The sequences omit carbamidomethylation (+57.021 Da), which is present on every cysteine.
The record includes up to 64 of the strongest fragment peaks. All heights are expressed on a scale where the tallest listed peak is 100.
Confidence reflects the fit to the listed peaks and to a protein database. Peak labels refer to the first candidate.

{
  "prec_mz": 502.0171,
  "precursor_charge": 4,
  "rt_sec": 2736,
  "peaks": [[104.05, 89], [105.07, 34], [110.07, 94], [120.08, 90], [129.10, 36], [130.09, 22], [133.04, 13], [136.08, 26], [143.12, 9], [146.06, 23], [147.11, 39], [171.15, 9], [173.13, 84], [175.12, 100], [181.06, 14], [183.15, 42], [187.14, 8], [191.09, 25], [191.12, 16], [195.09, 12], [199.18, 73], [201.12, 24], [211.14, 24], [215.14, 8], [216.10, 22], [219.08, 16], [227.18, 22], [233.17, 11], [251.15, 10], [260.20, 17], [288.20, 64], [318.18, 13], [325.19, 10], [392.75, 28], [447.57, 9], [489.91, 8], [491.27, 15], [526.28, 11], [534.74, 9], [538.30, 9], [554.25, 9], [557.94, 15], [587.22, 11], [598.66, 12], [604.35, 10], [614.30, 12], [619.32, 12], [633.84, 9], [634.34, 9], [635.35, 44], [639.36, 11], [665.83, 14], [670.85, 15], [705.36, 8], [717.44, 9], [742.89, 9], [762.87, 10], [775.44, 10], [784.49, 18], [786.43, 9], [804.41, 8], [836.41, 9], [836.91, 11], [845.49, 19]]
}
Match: unassigned
Observed mass: 2004.039 Da

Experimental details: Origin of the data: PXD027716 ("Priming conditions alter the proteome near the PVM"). Species of origin: Mus musculus. Conditions of this sample: strain: T. gondii ME49 expressing GFP and luciferase; material: bone marrow-derived dendritic cells; treatment: Toxoplasma gondii infection; time: 2 h post-infection. enzyme=trypsin. The instrument in this experiment was Q Exactive HF; ions were fragmented by HCD.